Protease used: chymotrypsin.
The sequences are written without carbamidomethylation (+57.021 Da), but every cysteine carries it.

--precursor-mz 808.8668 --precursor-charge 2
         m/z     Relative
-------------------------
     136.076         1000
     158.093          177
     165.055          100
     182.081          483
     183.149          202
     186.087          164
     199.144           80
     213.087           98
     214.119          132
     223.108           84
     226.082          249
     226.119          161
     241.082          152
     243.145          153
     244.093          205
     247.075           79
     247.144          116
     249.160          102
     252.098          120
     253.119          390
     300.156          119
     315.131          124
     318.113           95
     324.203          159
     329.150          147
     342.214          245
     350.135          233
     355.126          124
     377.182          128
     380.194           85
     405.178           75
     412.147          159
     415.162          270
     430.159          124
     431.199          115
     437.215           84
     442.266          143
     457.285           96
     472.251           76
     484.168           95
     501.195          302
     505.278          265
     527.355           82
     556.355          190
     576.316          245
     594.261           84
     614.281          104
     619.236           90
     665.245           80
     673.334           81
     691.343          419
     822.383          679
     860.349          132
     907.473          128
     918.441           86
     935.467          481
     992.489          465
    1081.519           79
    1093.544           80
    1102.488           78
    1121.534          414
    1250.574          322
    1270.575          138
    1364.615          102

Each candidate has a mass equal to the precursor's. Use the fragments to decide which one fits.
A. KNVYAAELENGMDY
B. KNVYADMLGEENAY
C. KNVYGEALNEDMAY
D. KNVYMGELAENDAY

B fits best.

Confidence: 99%
Fragment annotation:
mz,ion
182.081,y1
253.119,y2
243.145,b2
342.214,b3
505.278,b4
576.316,b5
691.343,b6
822.383,b7
935.467,b8
992.489,b9
1121.534,b10
1250.574,b11
1364.615,b12
350.135,y3-NH3
665.245,y6-NH3
226.119,b2-NH3
324.203,b3-H2O
673.334,b6-H2O
918.441,b8-NH3
907.473,a8
1093.544,a10
158.093,int. NA-CO
186.087,int. NA
214.119,int. NV
226.082,int. EN-H2O
244.093,int. EN
247.075,int. DM
300.156,int. LGE
315.131,int. ENA
318.113,int. ADM
377.182,int. NVY
430.159,int. GEEN
431.199,int. ADML
136.076,imm(Y)